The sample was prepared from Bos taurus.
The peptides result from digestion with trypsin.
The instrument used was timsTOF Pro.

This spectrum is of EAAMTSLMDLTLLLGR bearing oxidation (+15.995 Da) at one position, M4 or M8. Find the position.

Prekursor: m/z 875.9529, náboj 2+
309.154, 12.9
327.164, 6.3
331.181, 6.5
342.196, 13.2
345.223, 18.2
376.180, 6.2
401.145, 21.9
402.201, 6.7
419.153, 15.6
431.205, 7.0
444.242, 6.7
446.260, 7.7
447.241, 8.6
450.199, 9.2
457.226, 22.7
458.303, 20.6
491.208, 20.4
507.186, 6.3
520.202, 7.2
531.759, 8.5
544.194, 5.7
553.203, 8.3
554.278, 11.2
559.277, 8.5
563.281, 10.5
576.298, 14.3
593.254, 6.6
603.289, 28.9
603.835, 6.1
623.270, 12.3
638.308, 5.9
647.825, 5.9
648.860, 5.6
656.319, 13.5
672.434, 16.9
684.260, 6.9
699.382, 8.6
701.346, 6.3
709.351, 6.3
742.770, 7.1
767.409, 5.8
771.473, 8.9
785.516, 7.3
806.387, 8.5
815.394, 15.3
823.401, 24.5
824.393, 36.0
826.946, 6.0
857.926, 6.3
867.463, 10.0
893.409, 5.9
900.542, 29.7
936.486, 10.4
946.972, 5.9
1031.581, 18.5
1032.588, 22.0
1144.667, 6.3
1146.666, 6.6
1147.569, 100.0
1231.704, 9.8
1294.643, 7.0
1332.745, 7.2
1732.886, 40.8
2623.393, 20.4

What is seen for b(4) at 419.153, y(9) at 1031.581 and y(11) at 1231.704 fits M4 and does not fit M8. The location is M4: EAAM[Oxidation]TSLMDLTLLLGR.

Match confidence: very high, 99%
What each peak is: y(3) = 345.223 | y(4) = 458.303 | y(6) = 672.434 | y(7) = 785.516 | y(8) = 900.542 | y(9) = 1031.581 | y(10) = 1144.667 | y(11) = 1231.704 | y(12) = 1332.745 | b(4) = 419.153 | b(5) = 520.202 | b(4)-H2O = 401.145 | b(7)-CH4SO = 656.319 | y(9) 13C = 1032.588
Likely interfering peptide: LDLDFPNLPYLMDGK (2+, m/z 875.93): b(3) = 342.196 | y(4) = 450.199 | b(4) = 457.226 | y(5) = 563.281 | b(6) = 701.346 | y(10) = 1147.569 | y(11) = 1294.643